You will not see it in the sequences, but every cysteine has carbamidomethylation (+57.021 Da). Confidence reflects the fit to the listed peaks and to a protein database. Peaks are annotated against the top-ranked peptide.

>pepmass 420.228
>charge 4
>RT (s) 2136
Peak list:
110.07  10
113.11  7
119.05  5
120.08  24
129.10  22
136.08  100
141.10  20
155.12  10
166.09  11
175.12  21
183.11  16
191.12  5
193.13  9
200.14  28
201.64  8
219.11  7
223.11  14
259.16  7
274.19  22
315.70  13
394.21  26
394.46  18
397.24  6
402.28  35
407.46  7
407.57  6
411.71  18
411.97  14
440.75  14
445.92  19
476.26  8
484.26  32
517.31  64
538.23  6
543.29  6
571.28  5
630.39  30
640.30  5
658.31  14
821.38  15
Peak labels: 175.12 (y(1) +R) | 274.19 (y(2) +V) | 402.28 (y(3) +K) | 201.64 (y(3)^2+) | 517.31 (y(4) +D) | 259.16 (y(4)^2+) | 630.39 (y(5) +L) | 315.70 (y(5)^2+) | 397.24 (y(6)^2+ +Y) | 440.75 (y(7)^2+ +S) | 476.26 (y(8)^2+ +A) | 407.57 (y(10)^3+ +RL) | 445.92 (y(11)^3+ +D) | 193.13 (y(3)-NH3^2+) | 136.08 (immonium Y)
Match: N[Deamidated]LNDRLASYLDKVR 65%; NLN[Deamidated]DRLASYLDKVR 35%
Measured neutral mass: 1676.883 Da

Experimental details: The sample originates from Homo sapiens. The sample: material: urine; clinical group: healthy; extract: protein fraction (ultrafiltration retentate, digested); fraction: fraction 7-9; method: LC-MS/MS, Q Exactive. These are HCD spectra.